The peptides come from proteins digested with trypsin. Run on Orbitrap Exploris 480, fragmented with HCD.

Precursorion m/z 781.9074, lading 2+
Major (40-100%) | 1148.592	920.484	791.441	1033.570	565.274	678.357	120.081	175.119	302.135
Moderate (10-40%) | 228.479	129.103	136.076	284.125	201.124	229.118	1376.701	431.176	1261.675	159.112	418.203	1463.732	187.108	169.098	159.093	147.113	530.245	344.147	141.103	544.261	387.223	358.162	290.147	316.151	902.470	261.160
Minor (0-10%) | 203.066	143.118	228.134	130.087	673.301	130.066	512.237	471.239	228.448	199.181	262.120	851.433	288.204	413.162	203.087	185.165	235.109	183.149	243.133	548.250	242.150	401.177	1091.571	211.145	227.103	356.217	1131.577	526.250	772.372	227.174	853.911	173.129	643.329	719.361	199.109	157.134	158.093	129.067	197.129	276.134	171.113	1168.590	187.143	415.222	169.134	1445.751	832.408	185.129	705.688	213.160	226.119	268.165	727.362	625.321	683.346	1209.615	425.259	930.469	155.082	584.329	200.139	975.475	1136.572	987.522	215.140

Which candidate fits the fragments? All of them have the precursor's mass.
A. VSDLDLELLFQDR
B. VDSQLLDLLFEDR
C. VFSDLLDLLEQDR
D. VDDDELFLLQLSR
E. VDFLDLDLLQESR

Choice A, VSDLDLELLFQDR. b and y ions matched in the spectrum: 18 for A, 5 for B, 4 for C, 2 for D and 2 for E.

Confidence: 0.99
Peak labels:
120.081 → immonium F
158.093 → y1-NH3
159.112 → a2
169.098 → b2-H2O
175.119 → y1
187.108 → b2
199.181 → internal-LL-CO
201.124 → internal-DL-CO
203.066 → internal-SD
215.140 → internal-LE-CO
227.174 → internal-LL
229.118 → internal-DL
243.133 → internal-LE
261.160 → internal-LF
276.134 → internal-FQ
284.125 → b3-H2O
290.147 → y2
302.135 → b3
316.151 → internal-SDL
344.147 → internal-DLD
356.217 → internal-LEL
358.162 → internal-DLE
387.223 → y6-H2O^2+
401.177 → y3-NH3
415.222 → b4
418.203 → y3
431.176 → internal-SDLD
512.237 → b5-H2O
530.245 → b5
548.250 → y4-NH3
565.274 → y4
625.321 → b6-H2O
643.329 → b6
678.357 → y5
772.372 → b7
791.441 → y6
902.470 → y7-H2O
920.484 → y7
1033.570 → y8
1131.577 → y9-NH3
1148.592 → y9
1261.675 → y10
1376.701 → y11
1463.732 → y12